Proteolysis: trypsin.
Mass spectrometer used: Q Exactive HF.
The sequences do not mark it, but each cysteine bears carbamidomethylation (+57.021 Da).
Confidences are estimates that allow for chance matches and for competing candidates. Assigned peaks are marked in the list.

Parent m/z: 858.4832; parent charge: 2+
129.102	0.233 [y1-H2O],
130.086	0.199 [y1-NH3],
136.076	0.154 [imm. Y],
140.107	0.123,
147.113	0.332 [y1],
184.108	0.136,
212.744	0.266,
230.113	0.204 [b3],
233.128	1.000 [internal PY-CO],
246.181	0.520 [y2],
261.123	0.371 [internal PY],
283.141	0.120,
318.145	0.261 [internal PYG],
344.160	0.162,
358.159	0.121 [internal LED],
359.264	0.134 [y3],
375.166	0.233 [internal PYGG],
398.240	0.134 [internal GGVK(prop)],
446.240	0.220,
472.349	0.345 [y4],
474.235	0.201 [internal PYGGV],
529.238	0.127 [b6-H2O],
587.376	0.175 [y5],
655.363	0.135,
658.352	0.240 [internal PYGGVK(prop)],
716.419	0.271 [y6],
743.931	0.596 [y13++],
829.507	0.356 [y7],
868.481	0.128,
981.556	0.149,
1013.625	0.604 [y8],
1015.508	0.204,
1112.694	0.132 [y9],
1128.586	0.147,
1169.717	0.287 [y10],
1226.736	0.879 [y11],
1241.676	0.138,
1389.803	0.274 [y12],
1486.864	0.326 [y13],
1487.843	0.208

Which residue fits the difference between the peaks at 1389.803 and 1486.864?
Between the peaks lies a gap of 97.061, matching proline (P), for which the residue mass is 97.053.

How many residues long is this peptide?
The peptide has 16 residues.

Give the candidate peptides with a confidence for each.
GATPYGGVK(prop)LEDLIVK
Assignment confidence: 90%
Competing matches: n/a

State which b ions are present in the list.
b3.

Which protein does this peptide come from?
Acetyl-CoA acetyltransferase, mitochondrial (Acat1, Q8QZT1), residues 163 to 178.